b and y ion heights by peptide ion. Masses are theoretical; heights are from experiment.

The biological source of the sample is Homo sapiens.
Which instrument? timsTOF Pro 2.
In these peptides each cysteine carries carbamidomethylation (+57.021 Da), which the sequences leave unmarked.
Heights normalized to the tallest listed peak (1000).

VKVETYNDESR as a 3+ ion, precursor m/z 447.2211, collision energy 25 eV
<peaks>
228.171|175 <b2>
262.151|298 <y2>
391.194|294 <y3>
392.167|216 <y6++>
456.282|185 <b4>
475.235|288 <b8++>
506.221|997 <y4>
507.212|195 <y8++>
557.329|332 <b5>
620.263|1000 <y5>
620.794|226 <y10++>
720.393|110 <b6>
783.327|212 <y6>
834.436|291 <b7>
884.374|209 <y7>
949.463|164 <b8>
1013.417|134 <y8>
</peaks>

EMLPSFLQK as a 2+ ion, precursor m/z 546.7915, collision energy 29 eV
<peaks>
261.090|246 <b2>
275.171|285 <y2>
374.174|254 <b3>
535.324|324 <y4>
622.356|227 <y5>
719.409|1000 <y6>
832.493|133 <y7>
963.533|98 <y8>
</peaks>

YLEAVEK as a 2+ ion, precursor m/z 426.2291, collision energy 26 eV
<peaks>
276.155|215 <y2>
277.155|95 <b2>
375.224|125 <y3>
406.197|32 <b3>
446.261|132 <y4>
477.234|29 <b4>
575.304|1000 <y5>
576.303|260 <b5>
688.388|731 <y6>
705.345|57 <b6>
</peaks>

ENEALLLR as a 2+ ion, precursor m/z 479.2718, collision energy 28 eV
<peaks>
244.093|49 <b2>
288.203|135 <y2>
373.135|107 <b3>
401.287|582 <y3>
444.173|89 <b4>
514.371|1000 <y4>
557.257|121 <b5>
585.408|775 <y5>
714.451|210 <y6>
783.425|106 <b7>
828.494|92 <y7>
</peaks>

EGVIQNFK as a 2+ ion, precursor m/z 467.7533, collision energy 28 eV
<peaks>
286.140|252 <b3>
294.181|328 <y2>
408.224|485 <y3>
527.282|263 <b5>
536.283|1000 <y4>
649.367|878 <y5>
748.435|366 <y6>
805.457|542 <y7>
</peaks>

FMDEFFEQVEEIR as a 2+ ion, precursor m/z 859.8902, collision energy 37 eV
<peaks>
279.116|770 <b2>
288.203|510 <y2>
394.143|470 <b3>
417.246|1000 <y3>
523.186|880 <b4>
546.288|800 <y4>
645.357|540 <y5>
670.254|860 <b5>
773.415|850 <y6>
817.323|810 <b6>
902.458|250 <y7>
946.365|310 <b7>
1049.526|870 <y8>
1074.424|560 <b8>
1173.492|230 <b9>
1196.595|520 <y9>
1302.535|560 <b10>
1325.637|210 <y10>
1431.577|460 <b11>
1440.664|100 <y11>
1544.661|240 <b12>
</peaks>

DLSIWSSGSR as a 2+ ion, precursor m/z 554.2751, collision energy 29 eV
<peaks>
229.118|259 <b2>
316.150|301 <b3>
319.172|218 <y3>
406.204|158 <y4>
429.234|114 <b4>
493.237|264 <y5>
615.314|93 <b5>
679.316|1000 <y6>
702.346|155 <b6>
789.378|124 <b7>
792.400|215 <y7>
846.399|199 <b8>
879.432|277 <y8>
</peaks>

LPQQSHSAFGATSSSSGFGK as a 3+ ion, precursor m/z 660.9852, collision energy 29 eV
<peaks>
335.164|271 <y7++>
339.203|321 <b3>
346.180|191 <b6++>
351.203|214 <y3>
378.680|340 <y8++>
389.696|103 <b7++>
408.224|164 <y4>
425.214|405 <b8++>
429.204|187 <y9++>
467.261|233 <b4>
493.233|363 <y11++>
495.256|103 <y5>
498.749|416 <b9++>
527.259|405 <b10++>
554.293|218 <b5>
562.778|1000 <b11++>
566.767|523 <y12++>
582.288|179 <y6>
602.286|298 <y13++>
613.302|443 <b12++>
669.320|534 <y7>
691.352|248 <b6>
743.850|88 <b15++>
756.352|454 <y8>
757.847|225 <y16++>
778.384|183 <b7>
787.366|267 <b16++>
815.876|344 <b17++>
849.421|385 <b8>
857.400|336 <y9>
885.906|790 <y18++>
917.921|191 <b19++>
928.437|256 <y10>
934.432|267 <y19++>
985.458|424 <y11>
996.490|76 <b9>
1124.548|95 <b11>
1132.527|88 <y12>
1203.564|233 <y13>
1290.596|92 <y14>
</peaks>

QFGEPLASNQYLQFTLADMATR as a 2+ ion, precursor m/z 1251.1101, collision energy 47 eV
<peaks>
347.204|706 <y3>
462.198|412 <b4>
593.271|1000 <y5>
672.335|574 <b6>
743.372|721 <b7>
878.440|676 <y8>
944.447|397 <b9>
</peaks>

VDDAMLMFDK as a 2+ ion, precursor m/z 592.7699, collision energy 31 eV
<peaks>
215.103|57 <b2>
262.140|153 <y2>
330.130|344 <b3>
401.167|152 <b4>
409.208|178 <y3>
532.207|100 <b5>
540.249|418 <y4>
645.291|90 <b6>
653.333|1000 <y5>
776.332|89 <b7>
784.373|433 <y6>
855.410|484 <y7>
923.400|55 <b8>
970.437|396 <y8>
1038.427|10 <b9>
1085.464|453 <y9>
</peaks>

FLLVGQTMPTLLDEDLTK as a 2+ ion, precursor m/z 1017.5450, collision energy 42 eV
<peaks>
261.160|313 <b2>
361.245|324 <y3>
374.244|1000 <b3>
473.312|419 <b4>
530.334|480 <b5>
605.314|302 <y5>
658.392|279 <b6>
720.341|441 <y6>
759.440|240 <b7>
833.425|363 <y7>
890.480|402 <b8>
946.509|436 <y8>
1047.557|346 <y9>
1144.610|240 <y10>
1201.665|134 <b11>
1275.650|285 <y11>
1314.749|224 <b12>
1376.698|190 <y12>
1561.778|441 <y14>
</peaks>